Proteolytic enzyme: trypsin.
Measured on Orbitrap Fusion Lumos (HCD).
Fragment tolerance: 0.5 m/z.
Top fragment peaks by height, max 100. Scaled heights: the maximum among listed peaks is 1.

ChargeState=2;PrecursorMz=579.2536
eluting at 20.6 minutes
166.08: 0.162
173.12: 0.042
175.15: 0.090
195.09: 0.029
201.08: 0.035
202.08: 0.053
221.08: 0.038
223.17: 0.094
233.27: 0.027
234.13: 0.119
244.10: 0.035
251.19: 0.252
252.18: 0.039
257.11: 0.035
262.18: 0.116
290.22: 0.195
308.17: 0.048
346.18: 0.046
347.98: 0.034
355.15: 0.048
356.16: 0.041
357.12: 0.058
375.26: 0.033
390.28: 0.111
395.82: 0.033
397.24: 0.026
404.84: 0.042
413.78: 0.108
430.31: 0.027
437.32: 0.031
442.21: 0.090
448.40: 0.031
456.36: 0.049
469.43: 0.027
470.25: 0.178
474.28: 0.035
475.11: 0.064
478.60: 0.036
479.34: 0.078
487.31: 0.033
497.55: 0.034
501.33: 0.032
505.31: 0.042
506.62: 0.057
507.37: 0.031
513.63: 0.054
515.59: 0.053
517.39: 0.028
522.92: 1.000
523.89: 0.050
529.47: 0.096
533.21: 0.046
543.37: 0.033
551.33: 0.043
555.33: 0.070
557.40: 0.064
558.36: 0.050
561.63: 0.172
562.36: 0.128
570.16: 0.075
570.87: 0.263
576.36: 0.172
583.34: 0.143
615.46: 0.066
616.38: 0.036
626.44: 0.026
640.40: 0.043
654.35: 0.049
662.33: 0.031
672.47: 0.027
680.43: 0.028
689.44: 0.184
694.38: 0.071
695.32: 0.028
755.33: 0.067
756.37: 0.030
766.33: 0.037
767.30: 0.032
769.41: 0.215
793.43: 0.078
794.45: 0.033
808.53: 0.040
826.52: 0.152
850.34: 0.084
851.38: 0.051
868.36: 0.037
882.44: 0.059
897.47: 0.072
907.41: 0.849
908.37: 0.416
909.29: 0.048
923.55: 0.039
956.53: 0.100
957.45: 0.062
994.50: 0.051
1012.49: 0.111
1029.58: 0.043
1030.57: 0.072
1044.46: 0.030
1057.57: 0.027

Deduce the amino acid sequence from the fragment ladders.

Since the precursor at m/z 579.2536 has charge 2+, its neutral mass is 1156.493 Da.

We read the y series from the C-terminus, starting from water plus a proton (19.018):
y1 175.15: +156.13 = R
y ion 533.21: +358.06 = residues not identified by this step
y ion 662.33: +129.12 = E
y ion 793.43: +131.10 = M
y ion 850.34: +56.91 = G
y ion 907.41: +57.07 = G
y ion 1044.46: +137.05 = H
Last y -> MH+ (whole peptide): 113.04 = L/I

b series, read from the N-terminus, starting from a proton (1.007):
b2 251.19: +250.18 = a gap that fits C + F, or C + M(+15.99), or H + L/I, or S + Y (order open)
b3 308.17: +56.98 = G
b ion 868.36: +560.19 = residues not identified by this step
Beyond the last b ion, up to the whole peptide (MH+, less water): 271.13 = a gap that fits D + R (order open)

Given the precursor mass, the b ion at 868.36 and the y ion at 533.21 break bonds that are 243.06 apart: a gap that fits D + K/Q, or E + N, or G + W, or R + S (order open)
Given the precursor mass, the b ion at 868.36 and the y ion at 175.15 break bonds that are 115.00 apart: D

These steps get as far as LHGGME[243.06]DR, leaving the gaps open. L = Leu or Ile.

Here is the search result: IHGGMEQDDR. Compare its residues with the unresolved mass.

243.06 Da is QD, whose residues add up to 243.086.
Its calculated mass is 1156.493 Da, and the precursor gives 1156.493.

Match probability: 0.99
Peak labels:
m/z 175.15: y1+ +R
m/z 533.21: y4+ +QDD
m/z 662.33: y5+ +E
m/z 793.43: y6+ +M
m/z 850.34: y7+ +G
m/z 907.41: y8+ +G
m/z 1044.46: y9+ +H
m/z 522.92: y9++
m/z 251.19: b2+ +IH
m/z 308.17: b3+ +G
m/z 868.36: b8+
m/z 233.27: b2-H2O+
m/z 223.17: a2+
m/z 290.22: y2+ or b3-H2O+
m/z 794.45: y6+ iso1
m/z 908.37: y8+ iso1